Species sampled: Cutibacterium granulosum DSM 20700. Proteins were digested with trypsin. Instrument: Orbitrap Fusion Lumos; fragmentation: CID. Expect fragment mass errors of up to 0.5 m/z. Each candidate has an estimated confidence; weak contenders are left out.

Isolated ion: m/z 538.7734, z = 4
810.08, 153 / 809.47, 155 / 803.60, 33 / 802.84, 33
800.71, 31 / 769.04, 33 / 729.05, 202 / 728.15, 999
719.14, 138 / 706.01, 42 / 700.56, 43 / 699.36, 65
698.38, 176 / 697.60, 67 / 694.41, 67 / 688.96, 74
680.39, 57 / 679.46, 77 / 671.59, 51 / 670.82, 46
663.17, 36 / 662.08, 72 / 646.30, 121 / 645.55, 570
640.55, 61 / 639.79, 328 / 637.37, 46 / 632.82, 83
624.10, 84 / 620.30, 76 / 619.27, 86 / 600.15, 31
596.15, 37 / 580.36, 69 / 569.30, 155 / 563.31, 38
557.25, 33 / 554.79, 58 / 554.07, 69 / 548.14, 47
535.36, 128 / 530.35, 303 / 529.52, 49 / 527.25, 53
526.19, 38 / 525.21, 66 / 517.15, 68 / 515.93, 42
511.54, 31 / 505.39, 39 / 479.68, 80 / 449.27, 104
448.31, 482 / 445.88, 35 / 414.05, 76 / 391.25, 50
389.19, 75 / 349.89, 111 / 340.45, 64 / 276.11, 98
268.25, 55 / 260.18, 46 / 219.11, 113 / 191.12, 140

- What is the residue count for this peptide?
  The peptide is 19 residues long.

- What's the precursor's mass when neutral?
  With 1.00728 as the proton mass, (m/z − 1.00728) × 4 = 2151.064 Da.

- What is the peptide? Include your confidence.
  #1 AFSRPVVDHVMTNYSGMLK 99%

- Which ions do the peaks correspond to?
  {"191.12": "a2", "219.11": "b2", "260.18": "y2", "349.89": "y6(2+)", "391.25": "y3", "448.31": "y4", "449.27": "y4 M+1", "535.36": "y5", "569.30": "b15(3+)", "645.55": "y17(3+)", "698.38": "y6 or y12(2+)", "719.14": "b13-H2O(2+)", "728.15": "b13(2+)", "809.47": "b14(2+)"}

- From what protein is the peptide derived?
  Fructose-bisphosphate aldolase (H641_04568, U1GFN0), residues 279 to 297; the same sequence is also encoded elsewhere (other genes: 1).

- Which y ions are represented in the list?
  y2, y3, y4, y5, y6 and y17.